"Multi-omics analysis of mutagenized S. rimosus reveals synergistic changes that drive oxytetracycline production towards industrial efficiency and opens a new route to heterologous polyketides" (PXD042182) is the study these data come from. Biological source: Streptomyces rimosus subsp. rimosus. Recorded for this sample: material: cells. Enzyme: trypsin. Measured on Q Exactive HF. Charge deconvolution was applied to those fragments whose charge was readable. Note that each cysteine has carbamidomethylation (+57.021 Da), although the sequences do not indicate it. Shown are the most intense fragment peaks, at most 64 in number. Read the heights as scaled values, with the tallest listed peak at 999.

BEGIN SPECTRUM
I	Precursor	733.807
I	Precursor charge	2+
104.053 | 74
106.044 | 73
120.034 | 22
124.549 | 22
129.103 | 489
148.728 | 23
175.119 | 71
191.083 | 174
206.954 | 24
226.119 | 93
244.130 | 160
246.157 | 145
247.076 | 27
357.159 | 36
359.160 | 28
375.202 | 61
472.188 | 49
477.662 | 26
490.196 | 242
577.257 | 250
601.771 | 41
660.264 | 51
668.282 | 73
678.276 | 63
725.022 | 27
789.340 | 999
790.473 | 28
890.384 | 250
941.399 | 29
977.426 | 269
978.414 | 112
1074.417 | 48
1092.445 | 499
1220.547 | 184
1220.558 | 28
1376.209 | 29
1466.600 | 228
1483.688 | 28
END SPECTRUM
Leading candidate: MDKDSTPDSDEAR - 99%
Modified residues: none | Calculated mass: 1465.5991 Da | Share of listed intensity explained: 71% | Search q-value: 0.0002 | Residues the ladder does not order: P7-D8, S9-D10
Interpreted peaks:
175.119: y1 +R
246.157: y2 +A
375.202: y3 +E
577.257: y5 +SD
789.340: y7 +PD
890.384: y8 +T
977.426: y9 +S
1092.445: y10 +D
1220.547: y11 +K
668.282: y12++ +D
247.076: b2 +MD
490.196: b4 +KD
678.276: b6 +ST
601.771: y11-H2O++
357.159: b3-H2O
472.188: b4-H2O
660.264: b6-H2O
1074.417: b10-H2O
244.130: int(DK)
359.160: int(DKD)
104.053: imm(M)